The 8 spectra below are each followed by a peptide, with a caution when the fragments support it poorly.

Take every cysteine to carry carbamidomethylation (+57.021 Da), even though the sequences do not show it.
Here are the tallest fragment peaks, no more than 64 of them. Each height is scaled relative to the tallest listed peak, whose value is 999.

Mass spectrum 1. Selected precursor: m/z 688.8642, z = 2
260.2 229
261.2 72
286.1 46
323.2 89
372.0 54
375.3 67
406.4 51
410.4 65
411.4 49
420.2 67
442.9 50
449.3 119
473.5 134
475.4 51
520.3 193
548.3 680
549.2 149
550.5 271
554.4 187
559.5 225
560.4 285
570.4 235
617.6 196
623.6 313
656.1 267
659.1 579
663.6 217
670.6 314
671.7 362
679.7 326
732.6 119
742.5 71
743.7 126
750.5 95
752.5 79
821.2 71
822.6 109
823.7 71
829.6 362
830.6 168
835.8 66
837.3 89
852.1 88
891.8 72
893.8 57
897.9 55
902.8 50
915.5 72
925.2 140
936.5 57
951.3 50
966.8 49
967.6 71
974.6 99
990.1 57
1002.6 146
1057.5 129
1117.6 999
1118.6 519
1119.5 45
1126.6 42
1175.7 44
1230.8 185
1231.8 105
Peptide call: YREVPPPYDIK
Confidence in the match: very high
Fragment ions:
ion	m/z
y_2	260.2
b_5++	323.2
y_3	375.3
b_3	449.3
a_4 or y_4-H2O	520.3
b_4	548.3
b_4 isotope	549.2
b_9++	559.5
prec-H2O++	679.7
y_6	732.6
b_6	742.5
b_7-NH3	822.6
b_7-NH3 isotope	823.7
y_7	829.6
y_7 isotope	830.6
a_8	974.6
b_8	1002.6
y_9	1057.5
b_9	1117.6
b_9 isotope	1118.6
b_10	1230.8
b_10 isotope	1231.8

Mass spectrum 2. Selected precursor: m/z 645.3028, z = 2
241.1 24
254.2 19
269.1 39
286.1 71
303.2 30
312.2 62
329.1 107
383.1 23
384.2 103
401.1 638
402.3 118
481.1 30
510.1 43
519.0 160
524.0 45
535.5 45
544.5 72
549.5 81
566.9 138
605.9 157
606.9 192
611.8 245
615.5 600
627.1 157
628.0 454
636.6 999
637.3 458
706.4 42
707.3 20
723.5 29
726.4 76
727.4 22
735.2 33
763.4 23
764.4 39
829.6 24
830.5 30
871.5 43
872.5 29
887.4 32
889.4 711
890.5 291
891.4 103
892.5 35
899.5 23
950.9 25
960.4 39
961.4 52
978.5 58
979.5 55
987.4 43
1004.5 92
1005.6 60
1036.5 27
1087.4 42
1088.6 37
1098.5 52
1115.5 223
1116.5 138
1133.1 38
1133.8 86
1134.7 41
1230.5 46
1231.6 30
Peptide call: REDYAAGQSHR
Confidence in the match: very high
Fragment ions:
ion	m/z
b_2-NH3	269.1
b_2	286.1
y_2	312.2
b_3-H2O	383.1
b_3-NH3	384.2
b_3	401.1
b_3 isotope	402.3
prec-H2O++	636.6
b_6	706.4
b_6 isotope	707.3
y_7	726.4
y_7 isotope	727.4
b_7	763.4
y_8-H2O	871.5
y_8-H2O isotope	872.5
y_8	889.4
y_8 isotope	890.5
b_9-H2O	960.4
b_9-NH3	961.4
b_9	978.5
y_9-NH3	987.4
y_9	1004.5
y_9 isotope	1005.6
b_10-NH3	1098.5
b_10	1115.5

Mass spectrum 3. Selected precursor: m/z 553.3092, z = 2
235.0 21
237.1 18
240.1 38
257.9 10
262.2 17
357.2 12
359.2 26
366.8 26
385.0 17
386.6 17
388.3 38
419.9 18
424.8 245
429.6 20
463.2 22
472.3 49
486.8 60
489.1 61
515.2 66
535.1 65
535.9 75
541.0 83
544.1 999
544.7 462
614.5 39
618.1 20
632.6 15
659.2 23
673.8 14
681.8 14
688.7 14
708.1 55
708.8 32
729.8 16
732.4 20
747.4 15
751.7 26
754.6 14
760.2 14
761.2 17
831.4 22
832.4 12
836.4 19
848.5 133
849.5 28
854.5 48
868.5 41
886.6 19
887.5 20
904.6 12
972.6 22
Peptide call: EKPHVGVSPR
Confidence in the match: very high
Fragment ions:
ion	m/z
b_2-H2O	240.1
y_3	359.2
y_8++	424.8
y_9++	489.1
y_5	515.2
prec-H2O++	544.1
y_6	614.5
y_8-NH3	831.4
y_8-NH3 isotope	832.4
y_8	848.5
y_8 isotope	849.5

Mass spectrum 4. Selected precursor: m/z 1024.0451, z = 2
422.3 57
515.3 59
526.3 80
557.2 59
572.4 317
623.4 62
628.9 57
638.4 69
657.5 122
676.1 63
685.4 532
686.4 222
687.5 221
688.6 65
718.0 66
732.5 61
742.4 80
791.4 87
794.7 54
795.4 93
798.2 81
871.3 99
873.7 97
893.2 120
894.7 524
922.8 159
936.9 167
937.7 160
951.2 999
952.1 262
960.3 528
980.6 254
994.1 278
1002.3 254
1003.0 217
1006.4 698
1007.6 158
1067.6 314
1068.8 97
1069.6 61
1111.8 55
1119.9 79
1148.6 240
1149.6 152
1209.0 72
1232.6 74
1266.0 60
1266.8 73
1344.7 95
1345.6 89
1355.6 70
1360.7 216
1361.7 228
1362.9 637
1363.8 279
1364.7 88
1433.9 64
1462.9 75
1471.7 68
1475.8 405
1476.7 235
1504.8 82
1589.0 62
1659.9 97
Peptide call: KREEAAPPTPAPDDLAQLK
Confidence in the match: very high
Fragment ions:
ion	m/z
a_4	515.3
b_4-NH3	526.3
y_5	572.4
b_12++	623.4
a_6	657.5
b_6	685.4
b_6 isotope	686.4
b_17++	894.7
b_18++ or y_18-H2O++	951.2
y_18++	960.3
b_9	980.6
y_10	1067.6
b_11	1148.6
b_11 isotope	1149.6
y_13-H2O	1344.7
y_13-H2O isotope	1345.6
b_13	1360.7
b_13 isotope	1361.7
y_13	1362.9
y_13 isotope	1363.8
y_14	1433.9
b_14	1475.8
b_14 isotope	1476.7
y_15	1504.8
b_15	1589.0
b_16	1659.9

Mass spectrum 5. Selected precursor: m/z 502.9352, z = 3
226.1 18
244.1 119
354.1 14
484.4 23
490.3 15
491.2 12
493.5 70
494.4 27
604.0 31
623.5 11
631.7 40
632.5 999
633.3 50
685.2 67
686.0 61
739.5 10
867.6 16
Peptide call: GEGGSPLPPREPSVK
Confidence in the match: low
Fragment ions:
ion	m/z
b_3	244.1
y_11++	604.0
b_13++	631.7
y_12++	632.5

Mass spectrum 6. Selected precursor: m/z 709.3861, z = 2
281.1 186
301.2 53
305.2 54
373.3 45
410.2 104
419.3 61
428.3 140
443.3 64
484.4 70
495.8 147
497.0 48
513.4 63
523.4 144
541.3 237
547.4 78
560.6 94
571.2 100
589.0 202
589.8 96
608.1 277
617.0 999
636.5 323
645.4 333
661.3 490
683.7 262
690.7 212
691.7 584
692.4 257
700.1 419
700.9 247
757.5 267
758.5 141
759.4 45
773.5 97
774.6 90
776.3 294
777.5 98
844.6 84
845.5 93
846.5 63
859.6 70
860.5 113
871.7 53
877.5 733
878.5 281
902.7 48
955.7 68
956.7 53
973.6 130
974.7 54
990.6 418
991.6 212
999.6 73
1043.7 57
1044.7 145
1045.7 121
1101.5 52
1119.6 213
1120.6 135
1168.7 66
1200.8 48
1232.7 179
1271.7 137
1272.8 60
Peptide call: GKLEITDNKNSAK
Confidence in the match: very high
Fragment ions:
ion	m/z
b_3-H2O	281.1
y_3	305.2
b_4-H2O	410.2
y_4	419.3
b_4	428.3
y_9++	495.8
a_5	513.4
b_5-H2O	523.4
b_5	541.3
y_5	547.4
y_10++	560.6
y_11++	617.0
b_12++	636.5
y_6	661.3
prec-H2O++	700.1
b_7	757.5
b_7 isotope	758.5
y_7	776.3
y_8-H2O	859.6
y_8-NH3	860.5
y_8	877.5
y_8 isotope	878.5
y_9-NH3	973.6
y_9-NH3 isotope	974.7
y_9	990.6
y_9 isotope	991.6
b_9	999.6
y_10-H2O	1101.5
y_10	1119.6
y_10 isotope	1120.6
b_11	1200.8
y_11	1232.7
b_12	1271.7
b_12 isotope	1272.8

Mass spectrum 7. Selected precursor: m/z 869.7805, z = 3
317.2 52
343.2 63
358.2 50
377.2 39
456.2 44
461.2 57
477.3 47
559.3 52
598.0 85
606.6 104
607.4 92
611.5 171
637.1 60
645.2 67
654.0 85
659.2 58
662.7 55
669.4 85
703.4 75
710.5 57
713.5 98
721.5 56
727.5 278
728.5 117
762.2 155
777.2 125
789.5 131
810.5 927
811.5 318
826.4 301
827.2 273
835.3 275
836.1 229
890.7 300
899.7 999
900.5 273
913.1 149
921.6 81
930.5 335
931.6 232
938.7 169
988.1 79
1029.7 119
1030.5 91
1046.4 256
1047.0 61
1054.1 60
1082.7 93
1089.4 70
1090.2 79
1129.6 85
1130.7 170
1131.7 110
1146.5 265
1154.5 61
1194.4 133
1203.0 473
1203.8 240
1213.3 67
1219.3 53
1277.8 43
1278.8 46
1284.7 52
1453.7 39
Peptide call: RGEPQTPTQESLESEQPPVSLLGK
Confidence in the match: very high
Fragment ions:
ion	m/z
y_3	317.2
b_3	343.2
b_11++	606.6
b_12-H2O++	654.0
b_12++	662.7
b_6	669.4
y_7	713.5
b_13++	727.5
y_8	810.5
y_8 isotope	811.5
b_15-H2O++	826.4
b_15++	835.3
b_16-H2O++	890.7
b_16++	899.7
y_17++ or y_9-NH3	921.6
y_9	938.7
b_19++	1046.4
b_21++	1146.5
y_11	1154.5
b_11-NH3 or b_22-NH3++	1194.4
b_22++	1203.0
b_13	1453.7

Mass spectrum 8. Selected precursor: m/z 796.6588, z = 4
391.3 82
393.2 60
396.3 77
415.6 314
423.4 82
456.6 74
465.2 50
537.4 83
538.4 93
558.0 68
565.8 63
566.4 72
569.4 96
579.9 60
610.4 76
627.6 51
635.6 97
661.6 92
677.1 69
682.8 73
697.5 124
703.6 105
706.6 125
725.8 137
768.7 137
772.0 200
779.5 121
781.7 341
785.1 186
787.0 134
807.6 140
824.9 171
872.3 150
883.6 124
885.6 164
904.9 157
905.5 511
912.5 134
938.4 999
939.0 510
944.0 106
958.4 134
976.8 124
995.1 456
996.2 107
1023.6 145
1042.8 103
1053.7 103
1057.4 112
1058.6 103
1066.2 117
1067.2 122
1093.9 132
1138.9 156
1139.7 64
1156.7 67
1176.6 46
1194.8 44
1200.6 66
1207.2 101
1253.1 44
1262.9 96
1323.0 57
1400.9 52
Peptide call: not identified

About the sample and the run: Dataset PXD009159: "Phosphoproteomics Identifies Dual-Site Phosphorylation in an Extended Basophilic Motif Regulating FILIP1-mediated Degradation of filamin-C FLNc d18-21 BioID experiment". Sampled organism(s): Mus musculus. The study asks which proteins lie close to the filamin-C (FLNc) Ig-like domains 18-21, including its unique insert, in contracting mouse myotubes, using quantitative BioID. SILAC-labelled C2 myotubes expressing BirA* alone, BirA*-FLNc d18-21 with biotin, or BirA*-FLNc d18-21 without biotin were mixed 1:1:1 before streptavidin pull-down. Protease used: trypsin. Instrument | LTQ Orbitrap Elite. Fragments were measured at unit resolution, so match them within 0.5 m/z.